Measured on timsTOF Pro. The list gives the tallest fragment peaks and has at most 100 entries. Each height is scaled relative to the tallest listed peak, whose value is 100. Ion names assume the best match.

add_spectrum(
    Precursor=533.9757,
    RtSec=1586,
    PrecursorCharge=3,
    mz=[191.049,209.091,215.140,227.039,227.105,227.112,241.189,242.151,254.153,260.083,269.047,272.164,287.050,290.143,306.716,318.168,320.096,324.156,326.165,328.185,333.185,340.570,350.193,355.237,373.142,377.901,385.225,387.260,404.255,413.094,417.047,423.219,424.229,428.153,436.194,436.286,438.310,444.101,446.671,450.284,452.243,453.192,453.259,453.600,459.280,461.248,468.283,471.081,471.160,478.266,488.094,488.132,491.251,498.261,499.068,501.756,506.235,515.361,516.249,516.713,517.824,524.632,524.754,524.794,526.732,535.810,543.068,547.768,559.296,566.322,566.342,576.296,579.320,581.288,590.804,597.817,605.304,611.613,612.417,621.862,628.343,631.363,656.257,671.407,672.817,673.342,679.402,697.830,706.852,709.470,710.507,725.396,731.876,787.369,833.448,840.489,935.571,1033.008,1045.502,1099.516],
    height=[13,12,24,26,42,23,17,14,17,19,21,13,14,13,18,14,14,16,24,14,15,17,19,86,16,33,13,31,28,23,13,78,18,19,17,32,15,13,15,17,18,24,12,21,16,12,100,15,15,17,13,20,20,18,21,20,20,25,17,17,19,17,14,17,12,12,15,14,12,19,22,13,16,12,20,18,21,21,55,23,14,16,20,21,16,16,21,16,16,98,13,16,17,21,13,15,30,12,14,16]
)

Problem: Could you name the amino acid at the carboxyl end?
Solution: That is arginine (R).

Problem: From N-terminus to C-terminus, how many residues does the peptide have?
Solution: The peptide is 14 residues long.

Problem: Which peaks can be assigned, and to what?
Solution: {"515.361": "y4", "612.417": "y5 +P", "306.716": "y5++", "709.470": "y6 +P", "355.237": "y6++", "935.571": "y8 +PE", "468.283": "y8++", "517.824": "y9++ +V", "566.342": "y10++ +P", "679.402": "y12++ +PE", "459.280": "y8-H2O++", "621.862": "y11-H2O++", "215.140": "a2", "324.156": "int PEP", "423.219": "int PEPV", "438.310": "int PKLV"}

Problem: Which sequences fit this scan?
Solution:
1. ELPEPVPEPPKLVR [very strong]

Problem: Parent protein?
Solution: Alpha-1,4 glucan phosphorylase (LOC101506144, A0A1S2XHJ1, Cicer arietinum), residues 574 to 587.

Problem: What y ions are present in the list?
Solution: y4, y5, y6, y8, y9, y10 and y12.

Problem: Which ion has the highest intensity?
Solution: m/z 468.283 is y8++: the last 8 residues (PEPPKLVR), charge 2+.